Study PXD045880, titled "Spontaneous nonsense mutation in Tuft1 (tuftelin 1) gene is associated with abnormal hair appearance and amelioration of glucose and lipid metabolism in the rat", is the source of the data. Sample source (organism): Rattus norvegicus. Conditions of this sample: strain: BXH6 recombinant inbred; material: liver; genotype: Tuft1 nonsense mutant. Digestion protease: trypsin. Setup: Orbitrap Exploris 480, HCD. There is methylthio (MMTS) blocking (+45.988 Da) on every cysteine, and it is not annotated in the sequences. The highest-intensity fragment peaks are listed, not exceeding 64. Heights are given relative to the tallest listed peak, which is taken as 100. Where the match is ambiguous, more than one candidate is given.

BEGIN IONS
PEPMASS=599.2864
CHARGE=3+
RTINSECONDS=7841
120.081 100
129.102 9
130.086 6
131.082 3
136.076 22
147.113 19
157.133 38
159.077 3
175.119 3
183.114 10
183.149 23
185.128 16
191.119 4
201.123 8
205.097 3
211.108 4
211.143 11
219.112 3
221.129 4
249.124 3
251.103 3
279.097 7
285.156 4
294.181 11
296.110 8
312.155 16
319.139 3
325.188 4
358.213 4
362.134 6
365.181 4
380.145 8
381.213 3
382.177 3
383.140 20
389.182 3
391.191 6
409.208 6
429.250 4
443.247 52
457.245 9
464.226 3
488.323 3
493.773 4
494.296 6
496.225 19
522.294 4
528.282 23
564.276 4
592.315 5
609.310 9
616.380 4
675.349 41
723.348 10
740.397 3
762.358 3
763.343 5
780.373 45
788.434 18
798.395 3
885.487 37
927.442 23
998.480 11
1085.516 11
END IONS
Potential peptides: {"ALYDTFSAFGNILSCK": "99%"}
Elemental formula: C81H122N18O24S2 | Explained intensity: 59% | Cleavages seen: 11 of 15 | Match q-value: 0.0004 | Precursor neutral mass: 1794.837 Da
Peak assignments: 147.11 is y1, 296.11 is y2, 383.14 is y3, 496.23 is y4, 609.31 is y5, 723.35 is y6, 780.37 is y7, 927.44 is y8, 464.23 is y8++, 998.48 is y9, 1085.52 is y10, 185.13 is b2, 129.10 is y1-H2O, 130.09 is y1-NH3, 762.36 is y7-H2O, 763.34 is y7-NH3, 382.18 is y7-NH3++, 157.13 is a2, 131.08 is internal-SA-CO, 159.08 is internal-SA, 183.11 is internal-LS-H2O, 191.12 is internal-AF-CO, 201.12 is internal-LS, 205.10 is internal-FG, 219.11 is internal-AF, 221.13 is internal-TF-CO, 249.12 is internal-TF, 251.10 is internal-YD-CO, 279.10 is internal-YD, 285.16 is internal-GNI, 319.14 is internal-FGN, 362.13 is internal-YDT-H2O, 380.15 is internal-YDT, 120.08 is immonium F, 136.08 is immonium Y